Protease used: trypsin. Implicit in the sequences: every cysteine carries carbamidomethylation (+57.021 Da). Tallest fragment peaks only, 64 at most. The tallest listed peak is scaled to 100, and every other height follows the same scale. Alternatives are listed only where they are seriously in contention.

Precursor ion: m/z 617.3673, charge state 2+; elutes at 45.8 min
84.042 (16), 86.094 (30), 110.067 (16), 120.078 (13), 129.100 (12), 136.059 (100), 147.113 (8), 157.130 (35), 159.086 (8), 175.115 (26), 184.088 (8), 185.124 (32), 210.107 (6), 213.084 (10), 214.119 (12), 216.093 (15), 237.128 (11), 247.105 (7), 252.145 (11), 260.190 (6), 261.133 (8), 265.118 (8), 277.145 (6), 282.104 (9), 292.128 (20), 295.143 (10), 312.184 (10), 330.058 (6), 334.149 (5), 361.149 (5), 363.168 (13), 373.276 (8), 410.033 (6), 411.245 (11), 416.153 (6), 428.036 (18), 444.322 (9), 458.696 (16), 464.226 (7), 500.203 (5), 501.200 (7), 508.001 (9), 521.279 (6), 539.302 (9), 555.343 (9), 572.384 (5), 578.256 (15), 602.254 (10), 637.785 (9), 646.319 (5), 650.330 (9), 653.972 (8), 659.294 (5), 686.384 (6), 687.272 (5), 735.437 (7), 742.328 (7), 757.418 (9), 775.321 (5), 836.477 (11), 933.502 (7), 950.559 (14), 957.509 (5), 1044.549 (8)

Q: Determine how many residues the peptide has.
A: Its length is 11 residues.

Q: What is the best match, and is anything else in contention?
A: ALVNTYQALLK, secure

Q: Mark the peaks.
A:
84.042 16 imm(Q-NH3)
86.094 30 imm(L/I)
110.067 16 unknown
120.078 13 unknown
129.100 12 y1-H2O
136.059 100 unknown
147.113 8 y1
157.130 35 a2
159.086 8 unknown
175.115 26 unknown
184.088 8 unknown
185.124 32 b2
210.107 6 unknown
213.084 10 unknown
214.119 12 unknown
216.093 15 unknown
237.128 11 unknown
247.105 7 unknown
252.145 11 unknown
260.190 6 y2
261.133 8 unknown
265.118 8 unknown
277.145 6 unknown
282.104 9 unknown
292.128 20 unknown
295.143 10 unknown
312.184 10 unknown
330.058 6 unknown
334.149 5 unknown
361.149 5 unknown
363.168 13 internal YQA
373.276 8 y3
410.033 6 unknown
411.245 11 unknown
416.153 6 unknown
428.036 18 unknown
444.322 9 y4
458.696 16 unknown
464.226 7 unknown
500.203 5 unknown
501.200 7 unknown
508.001 9 unknown
521.279 6 unknown
539.302 9 unknown
555.343 9 y5-NH3
572.384 5 y5
578.256 15 unknown
602.254 10 unknown
637.785 9 unknown
646.319 5 unknown
650.330 9 unknown
653.972 8 unknown
659.294 5 unknown
686.384 6 unknown
687.272 5 unknown
735.437 7 y6
742.328 7 unknown
757.418 9 unknown
775.321 5 unknown
836.477 11 y7
933.502 7 y8-NH3
950.559 14 y8
957.509 5 b9-NH3
1044.549 8 unknown

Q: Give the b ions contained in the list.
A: b2.

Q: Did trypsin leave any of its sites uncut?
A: No, none.